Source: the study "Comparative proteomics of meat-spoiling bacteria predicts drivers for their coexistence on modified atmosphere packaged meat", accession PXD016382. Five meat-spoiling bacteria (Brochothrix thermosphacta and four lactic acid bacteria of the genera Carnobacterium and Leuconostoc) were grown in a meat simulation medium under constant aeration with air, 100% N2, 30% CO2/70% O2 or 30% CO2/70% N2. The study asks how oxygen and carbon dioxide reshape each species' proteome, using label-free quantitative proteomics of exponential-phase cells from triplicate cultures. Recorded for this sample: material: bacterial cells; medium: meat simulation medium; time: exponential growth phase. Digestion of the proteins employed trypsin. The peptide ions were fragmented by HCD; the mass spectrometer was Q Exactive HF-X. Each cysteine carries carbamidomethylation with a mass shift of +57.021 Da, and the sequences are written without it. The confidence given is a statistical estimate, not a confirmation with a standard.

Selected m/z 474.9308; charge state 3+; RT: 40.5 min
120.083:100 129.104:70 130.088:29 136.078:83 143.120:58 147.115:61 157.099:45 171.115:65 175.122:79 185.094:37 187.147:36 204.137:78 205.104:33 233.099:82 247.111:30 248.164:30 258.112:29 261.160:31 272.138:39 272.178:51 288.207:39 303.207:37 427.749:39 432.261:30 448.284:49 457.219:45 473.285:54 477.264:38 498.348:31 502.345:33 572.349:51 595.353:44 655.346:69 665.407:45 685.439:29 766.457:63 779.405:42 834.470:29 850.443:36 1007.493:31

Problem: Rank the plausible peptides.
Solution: IGAEVHDGDLLVGK (confidence 0.99)

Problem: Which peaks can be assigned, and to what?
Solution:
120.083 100 unknown
129.104 70 y1-H2O
130.088 29 y1-NH3
136.078 83 unknown
143.120 58 a2
147.115 61 y1
157.099 45 unknown
171.115 65 b2
175.122 79 unknown
185.094 37 unknown
187.147 36 unknown
204.137 78 y2
205.104 33 unknown
233.099 82 unknown
247.111 30 unknown
248.164 30 unknown
258.112 29 internal GAE
261.160 31 unknown
272.138 39 unknown
272.178 51 unknown
288.207 39 unknown
303.207 37 y3
427.749 39 unknown
432.261 30 unknown
448.284 49 unknown
457.219 45 unknown
473.285 54 unknown
477.264 38 y9 2+
498.348 31 unknown
502.345 33 unknown
572.349 51 unknown
595.353 44 unknown
655.346 69 y13 2+
665.407 45 unknown
685.439 29 unknown
766.457 63 unknown
779.405 42 unknown
834.470 29 unknown
850.443 36 unknown
1007.493 31 b10

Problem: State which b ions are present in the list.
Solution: b2 and b10.

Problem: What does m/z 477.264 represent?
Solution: The identity of the m/z 477.264 peak is y9 2+: the last 9 residues (HDGDLLVGK), charge 2+.

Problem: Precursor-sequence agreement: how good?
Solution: Computed m/z 474.9244, giving +13.4 ppm error.

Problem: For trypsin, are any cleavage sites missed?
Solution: The peptide contains none.